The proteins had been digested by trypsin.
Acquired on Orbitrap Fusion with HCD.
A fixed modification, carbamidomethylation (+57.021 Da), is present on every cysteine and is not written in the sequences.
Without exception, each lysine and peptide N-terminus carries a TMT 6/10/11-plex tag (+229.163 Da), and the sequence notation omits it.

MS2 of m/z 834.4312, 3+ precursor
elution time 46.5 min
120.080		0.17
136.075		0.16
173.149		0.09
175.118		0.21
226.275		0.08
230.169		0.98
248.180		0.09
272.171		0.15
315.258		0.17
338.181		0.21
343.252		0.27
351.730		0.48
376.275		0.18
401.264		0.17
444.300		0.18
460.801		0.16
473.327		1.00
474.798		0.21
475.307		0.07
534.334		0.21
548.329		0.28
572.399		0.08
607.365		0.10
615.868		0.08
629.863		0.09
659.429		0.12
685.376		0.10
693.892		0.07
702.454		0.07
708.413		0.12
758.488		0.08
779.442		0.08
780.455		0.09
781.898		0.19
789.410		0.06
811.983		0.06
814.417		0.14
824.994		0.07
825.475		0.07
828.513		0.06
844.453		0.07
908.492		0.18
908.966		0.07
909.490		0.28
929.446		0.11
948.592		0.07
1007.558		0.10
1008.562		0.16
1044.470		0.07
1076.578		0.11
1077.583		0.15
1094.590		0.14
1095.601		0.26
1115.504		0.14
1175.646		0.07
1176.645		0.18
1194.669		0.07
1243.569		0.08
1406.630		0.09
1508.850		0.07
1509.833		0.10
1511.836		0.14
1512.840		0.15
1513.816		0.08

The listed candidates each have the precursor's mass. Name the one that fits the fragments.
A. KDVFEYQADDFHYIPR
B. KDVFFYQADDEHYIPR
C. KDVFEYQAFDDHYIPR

B fits best. The counts of b and y ions that match are 10 for A, 17 for B and 10 for C.

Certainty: 99%
Assignments:
  120.08 imm. F
  136.08 imm. Y
  175.12 y1
  230.17 tag ion
  272.17 y2
  351.73 b2(2+)
  401.26 b3(2+)
  474.80 b4(2+)
  629.86 b6(2+)
  685.38 y5
  693.89 b7(2+)
  702.45 b2
  814.42 y6
  908.97 b11(2+)
  929.45 y7
  948.59 b4
  1044.47 y8
  1115.50 y9
  1243.57 y10
  1406.63 y11